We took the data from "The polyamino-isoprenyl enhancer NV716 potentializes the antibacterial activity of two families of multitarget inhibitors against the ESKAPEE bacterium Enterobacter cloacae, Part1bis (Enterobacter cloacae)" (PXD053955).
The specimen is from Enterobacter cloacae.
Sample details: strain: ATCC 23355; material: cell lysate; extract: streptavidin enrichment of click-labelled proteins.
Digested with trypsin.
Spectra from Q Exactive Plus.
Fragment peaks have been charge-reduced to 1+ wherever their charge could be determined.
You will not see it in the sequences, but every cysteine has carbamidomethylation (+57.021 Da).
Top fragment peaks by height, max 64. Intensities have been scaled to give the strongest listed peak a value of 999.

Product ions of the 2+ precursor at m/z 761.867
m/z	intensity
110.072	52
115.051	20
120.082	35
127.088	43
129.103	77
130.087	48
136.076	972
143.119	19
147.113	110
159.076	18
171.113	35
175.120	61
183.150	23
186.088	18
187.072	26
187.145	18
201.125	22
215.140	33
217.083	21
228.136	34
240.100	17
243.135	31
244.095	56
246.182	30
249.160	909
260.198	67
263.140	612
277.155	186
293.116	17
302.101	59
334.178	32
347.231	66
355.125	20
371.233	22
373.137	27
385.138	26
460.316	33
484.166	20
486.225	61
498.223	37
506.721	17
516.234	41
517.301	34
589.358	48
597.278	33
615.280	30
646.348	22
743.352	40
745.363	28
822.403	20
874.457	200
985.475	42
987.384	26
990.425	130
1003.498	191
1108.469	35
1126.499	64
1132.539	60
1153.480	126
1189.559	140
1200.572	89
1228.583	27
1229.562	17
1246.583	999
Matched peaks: 115.051 = int. GG | 129.103 = y1-H2O | 130.087 = y1-NH3 | 136.076 = immonium Y | 143.119 = int. LG-CO | 147.113 = y1 | 159.076 = int. GE-CO | 171.113 = int. LG | 187.072 = int. GE | 215.140 = int. EL-CO | 228.136 = int. LGG | 243.135 = int. EL | 244.095 = int. GGE | 249.160 = a2 | 260.198 = y2 | 277.155 = b2 | 334.178 = b3 | 355.125 = int. S(fo)EQ-H2O | 371.233 = y3-H2O | 373.137 = int. S(fo)EQ | 517.301 = y4 | 615.280 = y11-NH3²⁺ | 646.348 = y5 | 743.352 = y6-H2O | 874.457 = y7 | 1003.498 = y8 | 1132.539 = y9 | 1189.559 = y10 | 1228.583 = y11-H2O | 1229.562 = y11-NH3 | 1246.583 = y11
Plausible peptides:
  YLGGEELS(fo)EQEIK: 90%
Elemental formula: C66H103N15O26
Calculated mass: 1521.7199 Da
Share of listed intensity explained: 70%
Precursor neutral mass: 1521.719 Da
Stretches of unproven order: Y1-L2, L7-S8, Q10-E11